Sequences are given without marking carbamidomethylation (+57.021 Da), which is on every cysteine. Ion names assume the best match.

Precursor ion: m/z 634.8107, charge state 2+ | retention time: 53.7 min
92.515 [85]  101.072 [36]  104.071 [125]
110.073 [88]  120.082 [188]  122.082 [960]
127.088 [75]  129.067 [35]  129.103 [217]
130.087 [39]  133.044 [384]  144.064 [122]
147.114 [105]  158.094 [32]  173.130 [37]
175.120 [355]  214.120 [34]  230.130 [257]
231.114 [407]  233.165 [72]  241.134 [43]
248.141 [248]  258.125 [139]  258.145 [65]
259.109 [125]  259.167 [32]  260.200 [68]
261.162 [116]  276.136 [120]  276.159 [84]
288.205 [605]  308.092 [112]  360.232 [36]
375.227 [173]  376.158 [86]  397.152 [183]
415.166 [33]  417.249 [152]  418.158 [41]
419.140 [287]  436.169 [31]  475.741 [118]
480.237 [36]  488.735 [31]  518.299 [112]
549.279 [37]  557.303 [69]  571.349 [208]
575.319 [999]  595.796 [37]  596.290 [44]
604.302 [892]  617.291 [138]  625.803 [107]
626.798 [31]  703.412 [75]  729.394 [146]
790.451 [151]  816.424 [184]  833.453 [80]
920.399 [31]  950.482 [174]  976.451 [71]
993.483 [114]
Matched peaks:
m/z 175.120: y1 +R
m/z 288.205: y2 +I
m/z 417.249: y3 +E
m/z 518.299: y4 +T
m/z 575.319: y5 +G
m/z 833.453: y7 +SK(carb)
m/z 993.483: y8 +C
m/z 276.136: b2 +QF
m/z 436.169: b3 +C
m/z 158.094: y1-17
m/z 557.303: y5-18
m/z 729.394: y6-17
m/z 816.424: y7-17
m/z 976.451: y8-17
m/z 488.735: y8-17(2+)
m/z 258.125: b2-18
m/z 259.109: b2-17
m/z 418.158: b3-18
m/z 419.140: b3-17
m/z 101.072: a1
m/z 248.141: a2
m/z 625.803: precursor-18(2+)
m/z 120.082: immonium F
m/z 133.044: immonium C(cam)
Best hit: QFCSK(carb)GTEIR (85%)
Formula: C52H85N17O18S; Precursor error: +7.0 ppm; Explained intensity: 45%; Bond coverage: 7 of 9; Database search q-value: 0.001; Protein match: Putative salivary protein (8037993, Q4PN05); Protein's organism: Ixodes scapularis; Neutral mass: 1267.607 Da

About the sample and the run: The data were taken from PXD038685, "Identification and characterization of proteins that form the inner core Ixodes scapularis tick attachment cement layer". The study's record names Ixodes scapularis and Oryctolagus cuniculus. Sample conditions: extract: urea protein extract, trypsin digest. Digestion of the proteins employed trypsin. Note that the instrument was Q Exactive HF.